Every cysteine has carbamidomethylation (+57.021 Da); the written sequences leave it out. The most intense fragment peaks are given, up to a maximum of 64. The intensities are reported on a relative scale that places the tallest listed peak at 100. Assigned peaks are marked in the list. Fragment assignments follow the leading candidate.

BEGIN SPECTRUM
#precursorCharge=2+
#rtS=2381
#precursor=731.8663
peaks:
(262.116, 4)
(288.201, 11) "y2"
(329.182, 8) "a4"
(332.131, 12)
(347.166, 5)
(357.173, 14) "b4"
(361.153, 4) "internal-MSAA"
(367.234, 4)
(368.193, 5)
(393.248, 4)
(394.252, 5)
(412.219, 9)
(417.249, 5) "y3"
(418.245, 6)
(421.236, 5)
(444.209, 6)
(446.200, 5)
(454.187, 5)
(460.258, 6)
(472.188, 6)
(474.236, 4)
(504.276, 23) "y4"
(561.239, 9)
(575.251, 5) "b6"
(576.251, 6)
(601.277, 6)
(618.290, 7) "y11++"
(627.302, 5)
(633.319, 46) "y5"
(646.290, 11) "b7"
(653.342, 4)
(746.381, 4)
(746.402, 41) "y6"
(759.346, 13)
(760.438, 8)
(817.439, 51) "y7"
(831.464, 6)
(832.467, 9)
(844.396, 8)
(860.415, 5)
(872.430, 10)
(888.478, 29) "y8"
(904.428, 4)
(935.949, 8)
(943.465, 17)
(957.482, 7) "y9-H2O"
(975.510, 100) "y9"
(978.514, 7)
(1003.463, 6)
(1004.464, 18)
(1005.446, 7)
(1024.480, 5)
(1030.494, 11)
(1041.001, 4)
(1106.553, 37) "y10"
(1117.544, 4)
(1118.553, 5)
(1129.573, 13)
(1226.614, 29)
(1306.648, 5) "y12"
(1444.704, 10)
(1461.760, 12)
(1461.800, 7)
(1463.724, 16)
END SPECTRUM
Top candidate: GVAEMSAALESELR
Confidence in the match: 99%
Alternatives: none in contention
Formula: C60H103N17O23S
Calculated mass: 1461.7133 Da
Explained intensity: 52%
Protein match: histidine kinase (CCNA_03171, A0A0H3CCG2)
Residues whose order the peaks leave open: G1-V2, L13-R14

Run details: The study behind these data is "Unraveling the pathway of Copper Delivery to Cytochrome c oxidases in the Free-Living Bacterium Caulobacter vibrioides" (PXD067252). Sample species: Caulobacter vibrioides NA1000. Sample details: strain: NA1000; material: whole cells. Proteolytic enzyme: trypsin. Note that the instrument was timsTOF Pro.